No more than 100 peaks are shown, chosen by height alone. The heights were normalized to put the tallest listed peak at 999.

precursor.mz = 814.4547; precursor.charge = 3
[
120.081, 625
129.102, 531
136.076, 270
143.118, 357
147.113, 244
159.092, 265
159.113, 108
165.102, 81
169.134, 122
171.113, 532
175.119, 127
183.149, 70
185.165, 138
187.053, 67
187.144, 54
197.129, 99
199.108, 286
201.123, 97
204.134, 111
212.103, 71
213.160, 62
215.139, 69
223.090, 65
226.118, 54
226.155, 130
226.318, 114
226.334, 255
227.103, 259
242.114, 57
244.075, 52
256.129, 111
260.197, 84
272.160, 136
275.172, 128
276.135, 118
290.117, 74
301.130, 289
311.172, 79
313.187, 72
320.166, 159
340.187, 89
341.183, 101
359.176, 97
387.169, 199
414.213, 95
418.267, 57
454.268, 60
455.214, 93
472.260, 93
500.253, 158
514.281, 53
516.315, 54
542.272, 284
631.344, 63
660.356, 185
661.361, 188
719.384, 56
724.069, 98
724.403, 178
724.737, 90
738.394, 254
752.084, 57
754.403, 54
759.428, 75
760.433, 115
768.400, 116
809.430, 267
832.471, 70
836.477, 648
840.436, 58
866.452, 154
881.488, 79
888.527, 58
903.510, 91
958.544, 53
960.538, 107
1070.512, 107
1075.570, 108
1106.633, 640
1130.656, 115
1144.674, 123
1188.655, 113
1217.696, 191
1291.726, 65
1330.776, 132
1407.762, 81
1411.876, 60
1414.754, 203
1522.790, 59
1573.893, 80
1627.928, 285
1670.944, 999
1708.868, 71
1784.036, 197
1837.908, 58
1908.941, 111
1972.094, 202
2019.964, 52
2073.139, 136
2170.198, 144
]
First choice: GLTPTGMLPSGVLSGGKQTLQSAIK
Match probability: 99%
Also possible: nothing close
Modified residues: none
Elemental formula: C106H185N29O34S
Theoretical neutral mass: 2440.3359 Da
Precursor error: +2.6 ppm
Share of listed intensity explained: 35%
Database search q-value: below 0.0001
Neutral mass: 2440.342 Da
Annotated peaks:
129.102	y1-H2O
143.118	a2
147.113	y1
171.113	b2
201.123	y4-NH3²⁺
242.114	int(PSG)
256.129	int(PTG)
260.197	y2
272.160	b3
290.117	int(TGM)
341.183	int(PSGV)
387.169	int(PTGM)
418.267	y4
454.268	int(PSGVL)
500.253	int(PTGML)
724.069	y22³⁺
724.403	y22³⁺+i
724.737	y22³⁺+2i
888.527	y8
1130.656	y11
1217.696	y12
1330.776	y13
1573.893	y16
1670.944	y17
1784.036	y18
1972.094	y20
2073.139	y21
2170.198	y22

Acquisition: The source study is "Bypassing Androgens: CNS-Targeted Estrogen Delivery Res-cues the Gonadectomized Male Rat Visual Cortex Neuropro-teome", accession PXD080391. Sample source (organism): Rattus norvegicus. Experimental condition: strain: Brown Norway; material: visual cortex; treatment: orchiectomy. The digesting enzyme was trypsin. Instrument: Orbitrap Exploris 480.